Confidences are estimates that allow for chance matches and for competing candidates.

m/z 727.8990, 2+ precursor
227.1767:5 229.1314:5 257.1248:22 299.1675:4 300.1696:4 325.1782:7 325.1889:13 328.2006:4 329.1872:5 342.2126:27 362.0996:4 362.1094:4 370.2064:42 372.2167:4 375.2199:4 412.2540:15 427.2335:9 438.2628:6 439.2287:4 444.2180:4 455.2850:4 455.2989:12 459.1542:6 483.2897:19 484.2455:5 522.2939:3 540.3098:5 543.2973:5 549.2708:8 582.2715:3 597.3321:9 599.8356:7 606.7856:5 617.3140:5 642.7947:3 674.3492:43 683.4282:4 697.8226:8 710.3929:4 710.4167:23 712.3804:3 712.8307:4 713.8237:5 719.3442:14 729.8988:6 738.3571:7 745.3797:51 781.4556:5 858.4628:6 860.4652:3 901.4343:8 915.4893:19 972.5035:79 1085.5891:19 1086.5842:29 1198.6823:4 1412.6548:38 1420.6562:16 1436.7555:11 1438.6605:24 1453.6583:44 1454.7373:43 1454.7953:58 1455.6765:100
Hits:
1. AGGAILGGIAGNQIDK (99%)
Modified residues: none | Molecular formula: C62H107N19O21 | Calculated mass: 1453.7889 Da | Intensity explained: 47% | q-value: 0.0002 | Neutral mass: 1453.783 Da | Peptide ends: one end was not made by the enzyme | Residues the ladder does not order: A1-A4, N12-Q13, I14-K16
Annotated peaks: 972.5035 (y10), 1454.7953 (prec), 745.3797 (y7), 674.3492 (y6), 370.2064 (b5), 342.2126 (a5), 710.4167 (b9), 257.1248 (b4), 483.2897 (b6), 915.4893 (y9), 1085.5891 (y11), 597.3321 (b8), 599.8356 (y12++), 858.4628 (y8), 617.3140 (y5), 781.4556 (b10), 540.3098 (b7), 543.2973 (y11++), 1198.6823 (y12), 375.2199 (y3), 299.1675 (internal GGAI), 522.2939 (b7-H2O)

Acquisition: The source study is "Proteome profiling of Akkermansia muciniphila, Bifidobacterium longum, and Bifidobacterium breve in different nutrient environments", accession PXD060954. The sample derives from Akkermansia muciniphila ATCC BAA-835. Peptides were produced with trypsin as the protease. These spectra were measured on timsTOF Pro.